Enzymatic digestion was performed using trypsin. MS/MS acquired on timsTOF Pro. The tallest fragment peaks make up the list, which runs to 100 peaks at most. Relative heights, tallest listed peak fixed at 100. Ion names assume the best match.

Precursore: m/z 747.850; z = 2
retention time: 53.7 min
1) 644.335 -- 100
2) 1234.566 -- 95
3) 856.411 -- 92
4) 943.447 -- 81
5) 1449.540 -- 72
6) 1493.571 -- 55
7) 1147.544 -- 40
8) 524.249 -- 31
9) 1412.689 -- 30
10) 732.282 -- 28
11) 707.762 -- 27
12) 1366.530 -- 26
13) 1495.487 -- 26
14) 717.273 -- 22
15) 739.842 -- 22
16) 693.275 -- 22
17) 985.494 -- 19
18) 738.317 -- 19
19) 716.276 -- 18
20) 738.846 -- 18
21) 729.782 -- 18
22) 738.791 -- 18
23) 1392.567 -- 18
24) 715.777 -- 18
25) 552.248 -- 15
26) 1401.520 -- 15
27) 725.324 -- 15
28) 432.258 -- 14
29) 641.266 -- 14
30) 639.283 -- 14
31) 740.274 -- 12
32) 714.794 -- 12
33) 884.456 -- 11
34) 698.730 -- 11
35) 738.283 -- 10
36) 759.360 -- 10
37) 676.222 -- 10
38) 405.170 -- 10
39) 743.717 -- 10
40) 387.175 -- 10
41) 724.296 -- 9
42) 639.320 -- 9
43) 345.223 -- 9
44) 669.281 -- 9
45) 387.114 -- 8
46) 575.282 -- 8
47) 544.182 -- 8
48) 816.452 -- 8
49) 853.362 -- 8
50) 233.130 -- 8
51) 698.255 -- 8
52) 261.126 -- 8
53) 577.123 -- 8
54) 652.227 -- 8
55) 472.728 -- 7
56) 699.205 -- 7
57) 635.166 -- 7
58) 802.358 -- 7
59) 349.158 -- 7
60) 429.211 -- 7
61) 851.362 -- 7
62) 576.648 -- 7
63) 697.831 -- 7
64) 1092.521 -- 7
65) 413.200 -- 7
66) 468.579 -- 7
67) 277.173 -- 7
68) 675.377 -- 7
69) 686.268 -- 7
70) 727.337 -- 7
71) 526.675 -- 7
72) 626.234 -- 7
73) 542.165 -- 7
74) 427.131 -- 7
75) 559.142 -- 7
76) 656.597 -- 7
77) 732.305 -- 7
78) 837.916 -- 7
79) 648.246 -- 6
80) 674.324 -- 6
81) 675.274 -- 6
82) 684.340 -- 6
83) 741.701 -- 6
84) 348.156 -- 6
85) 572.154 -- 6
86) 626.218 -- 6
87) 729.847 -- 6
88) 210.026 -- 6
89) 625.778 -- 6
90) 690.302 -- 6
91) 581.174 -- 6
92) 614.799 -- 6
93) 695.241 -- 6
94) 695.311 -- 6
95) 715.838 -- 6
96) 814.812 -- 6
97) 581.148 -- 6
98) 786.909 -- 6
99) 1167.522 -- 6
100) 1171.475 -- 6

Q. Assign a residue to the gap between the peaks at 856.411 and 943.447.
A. The interval measures 87.036 and matches serine (S), residue mass 87.032.

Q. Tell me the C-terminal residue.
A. Residue: arginine (R).

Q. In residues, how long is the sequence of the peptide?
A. The peptide is 14 residues long.

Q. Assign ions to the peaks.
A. 644.335 (y6), 1234.566 (y12), 856.411 (y8), 943.447 (y9), 1147.544 (y11), 524.249 (a5), 738.846 (precursor-H2O^2), 552.248 (b5), 432.258 (y4), 639.283 (b6), 759.360 (y7), 387.175 (b4-H2O), 345.223 (y3), 575.282 (b6-CH4SO), 233.130 (a2), 261.126 (b2), 851.362 (b8), 413.200 (internal-PDSL), 674.324 (y13^2), 348.156 (b3)

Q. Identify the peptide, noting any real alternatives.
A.
1. M(+15.99)LSGFSPDPDSLGR [99%]